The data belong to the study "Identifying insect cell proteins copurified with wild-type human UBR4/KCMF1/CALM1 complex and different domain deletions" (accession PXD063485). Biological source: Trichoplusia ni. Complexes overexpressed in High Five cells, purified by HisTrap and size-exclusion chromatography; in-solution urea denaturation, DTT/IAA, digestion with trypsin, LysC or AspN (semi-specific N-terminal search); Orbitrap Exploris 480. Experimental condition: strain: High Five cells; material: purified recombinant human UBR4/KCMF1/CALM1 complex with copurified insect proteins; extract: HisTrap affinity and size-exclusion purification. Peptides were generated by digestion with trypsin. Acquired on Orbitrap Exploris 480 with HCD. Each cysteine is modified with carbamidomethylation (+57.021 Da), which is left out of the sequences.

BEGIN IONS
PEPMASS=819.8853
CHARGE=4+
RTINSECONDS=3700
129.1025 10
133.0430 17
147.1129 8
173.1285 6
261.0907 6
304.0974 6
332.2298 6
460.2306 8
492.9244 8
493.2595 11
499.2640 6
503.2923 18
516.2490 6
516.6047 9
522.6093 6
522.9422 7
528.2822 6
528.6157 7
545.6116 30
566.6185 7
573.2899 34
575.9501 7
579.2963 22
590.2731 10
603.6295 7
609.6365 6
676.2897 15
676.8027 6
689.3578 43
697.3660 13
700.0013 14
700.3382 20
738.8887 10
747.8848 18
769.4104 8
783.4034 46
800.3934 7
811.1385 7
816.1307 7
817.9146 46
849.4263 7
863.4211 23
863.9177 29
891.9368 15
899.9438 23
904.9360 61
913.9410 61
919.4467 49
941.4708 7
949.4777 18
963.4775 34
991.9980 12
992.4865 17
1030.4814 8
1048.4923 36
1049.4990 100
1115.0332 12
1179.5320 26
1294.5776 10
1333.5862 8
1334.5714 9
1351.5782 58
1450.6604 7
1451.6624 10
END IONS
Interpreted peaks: y1 +K = 147.1129; y3 +GK = 332.2298; y5 +GN = 503.2923; y7 +GE = 689.3578; y9 +TE = 919.4467; y9(2+) = 460.2306; y11 +ME = 1179.5320; y11(2+) = 590.2731; y12 +D = 1294.5776; y13 +G = 1351.5782; y13(2+) = 676.2897; y14 +V = 1450.6604; b9 = 1048.4923; b12(2+) +VFV = 697.3660; b13(2+) +T = 747.8848; b14(2+) +A = 783.4034; b14(3+) = 522.6093; b15(2+) +C = 863.4211; b15(3+) = 575.9501; b16(2+) +T = 913.9410; b16(3+) = 609.6365; b17(2+) +V = 963.4775; b18(2+) +G = 991.9980; b19(2+) +D = 1049.4990; b19(3+) = 700.0013; b20(2+) +M = 1115.0332; y1-H2O = 129.1025; y8-H2O = 800.3934; y13-H2O = 1333.5862; y13-NH3 = 1334.5714; b9-H2O = 1030.4814; b9-NH3(2+) = 516.2490; b13-H2O(2+) = 738.8887; b16-H2O(2+) = 904.9360; int(ME) = 261.0907; int(GDM) = 304.0974; immonium C(cam) = 133.0430; b14(3+)+i = 522.9422; b19(3+)+i = 700.3382; b15(2+)+i = 863.9177; y14+i = 1451.6624
Proposed sequence: SERGPPHMRVFVTACTVGDMETEGEGNGKK
Estimated confidence: 99%
Modifications: only the fixed ones
Molecular formula: C135H218N42O47S3
Theoretical neutral mass: 3275.5122 Da
Precursor mass error: -0.0 ppm
Backbone bonds with an ion: 15 of 29
Organism: Trichoplusia ni
Precursor neutral mass: 3275.512 Da